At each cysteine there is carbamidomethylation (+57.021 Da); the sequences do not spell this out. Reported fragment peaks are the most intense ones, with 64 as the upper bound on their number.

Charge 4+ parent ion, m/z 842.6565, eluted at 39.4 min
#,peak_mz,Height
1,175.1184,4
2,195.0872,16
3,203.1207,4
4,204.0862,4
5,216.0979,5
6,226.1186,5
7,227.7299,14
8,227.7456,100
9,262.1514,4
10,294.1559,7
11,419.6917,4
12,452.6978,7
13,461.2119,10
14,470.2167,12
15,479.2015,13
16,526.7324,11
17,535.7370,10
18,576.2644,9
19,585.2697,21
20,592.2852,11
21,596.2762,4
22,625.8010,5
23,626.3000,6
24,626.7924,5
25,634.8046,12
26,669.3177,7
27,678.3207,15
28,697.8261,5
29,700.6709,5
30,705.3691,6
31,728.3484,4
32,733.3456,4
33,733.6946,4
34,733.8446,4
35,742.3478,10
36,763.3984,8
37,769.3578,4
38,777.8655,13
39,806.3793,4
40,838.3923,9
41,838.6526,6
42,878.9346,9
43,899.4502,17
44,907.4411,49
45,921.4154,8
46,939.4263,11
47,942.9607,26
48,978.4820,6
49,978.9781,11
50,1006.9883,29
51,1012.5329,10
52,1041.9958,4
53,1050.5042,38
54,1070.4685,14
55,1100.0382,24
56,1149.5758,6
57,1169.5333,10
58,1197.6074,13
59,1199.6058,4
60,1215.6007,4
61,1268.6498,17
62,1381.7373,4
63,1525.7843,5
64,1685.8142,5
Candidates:
1) GHVSAGSNQTMVVSGAAGACGSLAGQIGHLLGCSR [confident]
PTMs: only the fixed ones; Calculated mass: 3366.5980 Da; Matched intensity: 72%; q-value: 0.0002; Residues the ladder does not order: G1-H2, S4-S7, N8-Q9, G21-S22, G25-Q26, G28-H29, G32-C33
Assigned peaks: 907.4411 = y18++; 1006.9883 = y21++; 942.9607 = y19++; 1100.0382 = y23++; 585.2697 = b12++; 899.4502 = y8; 1268.6498 = y12; 195.0872 = b2; 678.3207 = b14++; 1070.4685 = b11; 777.8655 = b17++; 479.2015 = y4; 1197.6074 = y11; 470.2167 = b10++; 634.8046 = b13++; 939.4263 = b10; 978.9781 = y20++ 13C; 592.2852 = y5; 526.7324 = b11-H2O++; 1169.5333 = b12; 1012.5329 = y9; 535.7370 = b11++; 461.2119 = b10-H2O++; 742.3478 = b16++; 878.9346 = y17++; 576.2644 = b12-H2O++; 763.3984 = y15++; 921.4154 = b10-H2O; 294.1559 = b3; 669.3177 = b14-H2O++; 626.3000 = b13-H2O++ 13C; 705.3691 = y6; 978.4820 = y20++; 1149.5758 = y24++; 700.6709 = y22+++; 1525.7843 = y15; 216.0979 = internal-SAG; 625.8010 = b13-H2O++; 1685.8142 = y16; 697.8261 = b15-H2O++; 733.8446 = b16-H2O++ 13C; 769.3578 = b17-NH3++; 1381.7373 = y13; 262.1514 = y2; 806.3793 = b18++; 733.3456 = b16-H2O++; 1041.9958 = y22-NH3++; 175.1184 = y1; 419.6917 = b9++; 596.2762 = b7; 733.6946 = y23+++

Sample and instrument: The protein sample was treated with trypsin for digestion. The peptide ions were fragmented by HCD.